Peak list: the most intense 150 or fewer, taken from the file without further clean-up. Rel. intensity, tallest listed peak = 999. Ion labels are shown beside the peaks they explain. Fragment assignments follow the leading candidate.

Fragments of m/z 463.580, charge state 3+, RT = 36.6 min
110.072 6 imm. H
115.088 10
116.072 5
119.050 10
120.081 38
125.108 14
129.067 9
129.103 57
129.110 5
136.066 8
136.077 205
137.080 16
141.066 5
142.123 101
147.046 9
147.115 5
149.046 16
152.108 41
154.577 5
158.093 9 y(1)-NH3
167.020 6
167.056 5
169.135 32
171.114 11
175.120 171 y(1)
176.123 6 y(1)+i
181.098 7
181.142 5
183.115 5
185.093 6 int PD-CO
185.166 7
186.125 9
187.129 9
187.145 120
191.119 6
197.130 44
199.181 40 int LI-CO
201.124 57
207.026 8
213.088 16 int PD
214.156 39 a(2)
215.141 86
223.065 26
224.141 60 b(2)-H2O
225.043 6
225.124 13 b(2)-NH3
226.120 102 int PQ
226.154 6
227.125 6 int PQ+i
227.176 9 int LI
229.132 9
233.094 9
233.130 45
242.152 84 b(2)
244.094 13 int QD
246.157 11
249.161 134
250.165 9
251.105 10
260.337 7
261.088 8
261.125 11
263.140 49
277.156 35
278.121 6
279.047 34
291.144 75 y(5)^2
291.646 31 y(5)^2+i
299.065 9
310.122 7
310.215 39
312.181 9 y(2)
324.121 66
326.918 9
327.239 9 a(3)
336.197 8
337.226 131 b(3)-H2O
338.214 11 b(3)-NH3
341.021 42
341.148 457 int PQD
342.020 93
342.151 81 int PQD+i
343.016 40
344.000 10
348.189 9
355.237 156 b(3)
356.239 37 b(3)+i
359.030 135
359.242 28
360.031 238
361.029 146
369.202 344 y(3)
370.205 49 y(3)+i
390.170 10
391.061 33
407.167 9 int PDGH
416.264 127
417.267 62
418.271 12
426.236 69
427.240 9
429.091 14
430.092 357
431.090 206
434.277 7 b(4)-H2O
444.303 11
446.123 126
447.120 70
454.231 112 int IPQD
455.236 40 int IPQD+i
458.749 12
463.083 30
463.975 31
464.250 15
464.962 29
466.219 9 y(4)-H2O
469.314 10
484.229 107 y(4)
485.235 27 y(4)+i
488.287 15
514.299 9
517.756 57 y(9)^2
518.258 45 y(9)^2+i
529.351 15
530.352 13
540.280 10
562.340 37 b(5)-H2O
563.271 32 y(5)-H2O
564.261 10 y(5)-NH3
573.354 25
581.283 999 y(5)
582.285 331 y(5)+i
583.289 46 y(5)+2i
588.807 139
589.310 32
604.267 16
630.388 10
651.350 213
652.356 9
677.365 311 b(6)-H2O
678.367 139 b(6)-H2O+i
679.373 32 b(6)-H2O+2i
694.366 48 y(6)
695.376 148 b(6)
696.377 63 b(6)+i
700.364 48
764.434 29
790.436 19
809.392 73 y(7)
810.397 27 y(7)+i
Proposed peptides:
* QLIPQDIPDGHR - highly likely
Formula: C60H97N19O19
Theoretical neutral mass: 1387.7208 Da
Share of listed intensity explained: 53%
Bond coverage: 9 of 11
Source protein: Protein FAM117B (FAM117B, Q6P1L5)
Position in protein: 366-377
Organism: Homo sapiens
Precursor neutral mass: 1387.718 Da
Residues the ladder does not order: Q1-L2, P4-Q5

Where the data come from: The sample derives from Homo sapiens. MS2 fragmentation method: HCD.